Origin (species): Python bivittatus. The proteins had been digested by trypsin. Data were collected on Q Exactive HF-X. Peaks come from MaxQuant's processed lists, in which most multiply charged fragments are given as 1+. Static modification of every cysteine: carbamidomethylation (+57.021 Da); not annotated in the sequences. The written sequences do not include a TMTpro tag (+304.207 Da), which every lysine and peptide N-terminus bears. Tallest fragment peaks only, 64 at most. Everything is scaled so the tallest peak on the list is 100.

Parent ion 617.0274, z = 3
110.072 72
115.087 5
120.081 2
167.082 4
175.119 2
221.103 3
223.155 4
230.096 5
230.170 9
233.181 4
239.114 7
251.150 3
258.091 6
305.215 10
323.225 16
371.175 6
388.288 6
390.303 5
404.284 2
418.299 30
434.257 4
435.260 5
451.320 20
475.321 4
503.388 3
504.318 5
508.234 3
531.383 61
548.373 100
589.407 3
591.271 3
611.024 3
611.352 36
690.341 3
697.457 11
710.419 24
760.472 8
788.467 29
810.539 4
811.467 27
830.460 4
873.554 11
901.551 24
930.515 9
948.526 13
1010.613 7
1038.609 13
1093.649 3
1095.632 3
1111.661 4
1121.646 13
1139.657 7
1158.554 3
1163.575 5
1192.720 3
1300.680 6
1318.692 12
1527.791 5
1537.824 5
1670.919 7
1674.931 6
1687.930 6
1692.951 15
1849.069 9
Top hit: LLPCLHTVCK 99%
Precursor mass error: -0.4 ppm | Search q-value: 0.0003 | From protein: Transcription intermediary factor 1-beta isoform X1 (TRIM28, A0A9F2WBQ6) | Observed mass: 1848.060 Da | Residues the ladder does not order: P3-C4
Assignments: imm(H) = 110.072; internal HT-H2O = 221.103; internal LH-CO = 223.155; internal PC-CO = 230.096; internal HT = 239.114; internal LH = 251.150; internal PC = 258.091; intact tag = 305.215; internal LPC = 371.175; a1 = 390.303; b1 = 418.299; y1 = 451.320; a2 = 503.388; internal PCLH = 508.234; b2 = 531.383; parent-H2O^3 = 611.024; y2 = 611.352; y3 = 710.419; a4 = 760.472; b4 = 788.467; y4 = 811.467; a5 = 873.554; b5 = 901.551; y5-H2O = 930.515; y5 = 948.526; a6 = 1010.613; b6 = 1038.609; a7 = 1111.661; b7-H2O = 1121.646; b7 = 1139.657; y8-H2O = 1300.680; y8 = 1318.692; parent = 1849.069